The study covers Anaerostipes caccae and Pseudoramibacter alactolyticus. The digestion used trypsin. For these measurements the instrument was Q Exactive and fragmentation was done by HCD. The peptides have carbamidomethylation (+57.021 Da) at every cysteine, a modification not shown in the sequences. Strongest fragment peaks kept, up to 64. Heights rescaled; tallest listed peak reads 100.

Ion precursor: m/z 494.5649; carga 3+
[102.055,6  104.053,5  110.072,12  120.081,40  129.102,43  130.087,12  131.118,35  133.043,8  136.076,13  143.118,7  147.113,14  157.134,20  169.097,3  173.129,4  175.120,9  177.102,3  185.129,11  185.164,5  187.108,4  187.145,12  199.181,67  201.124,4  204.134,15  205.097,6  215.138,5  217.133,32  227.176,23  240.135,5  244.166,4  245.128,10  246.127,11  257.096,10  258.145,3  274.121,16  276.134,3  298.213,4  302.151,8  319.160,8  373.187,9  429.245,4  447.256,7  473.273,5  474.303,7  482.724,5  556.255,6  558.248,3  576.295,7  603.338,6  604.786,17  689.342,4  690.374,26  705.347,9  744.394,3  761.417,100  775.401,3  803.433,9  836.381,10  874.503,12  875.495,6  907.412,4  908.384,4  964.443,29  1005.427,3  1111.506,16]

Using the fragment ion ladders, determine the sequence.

Neutral precursor mass: 1480.673 Da, from m/z 494.5649 at charge 3+.

y ladder (C-terminus first), start = water + proton (19.018):
y1 147.113: +128.095 = K
y2 204.134: +57.021 = G
y3 319.160: +115.026 = D
y4 447.256: +128.096 = K
y5 576.295: +129.039 = E
y6 705.347: +129.052 = E
y7 836.381: +131.034 = M
y8 907.412: +71.031 = A
y9 964.443: +57.031 = G
y10 1111.506: +147.063 = F
Going from the last y ion to the whole peptide (MH+): 370.17 = residues left unassigned

These steps get as far as <gap 370.17>FGAMEEKDGK, leaving the gaps open.

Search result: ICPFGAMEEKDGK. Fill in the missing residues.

IC[Carbamidomethyl]P weighs 370.167, for the gap of 370.17.
Calculated mass 1480.669 Da; observed 1480.673 Da.

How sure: 0.99
What each peak is:
147.113  y1
204.134  y2
319.160  y3
447.256  y4
576.295  y5
705.347  y6
836.381  y7
907.412  y8
964.443  y9
482.724  y9²⁺
1111.506  y10
556.255  y10²⁺
604.786  y11²⁺
274.121  b2
129.102  y1-H2O
130.087  y1-NH3
187.108  y2-NH3
429.245  y4-H2O
246.127  a2
276.134  internal FGA
302.151  internal PFG
373.187  internal PFGA
102.055  E immonium
104.053  M immonium
120.081  F immonium
133.043  C(cam) immonium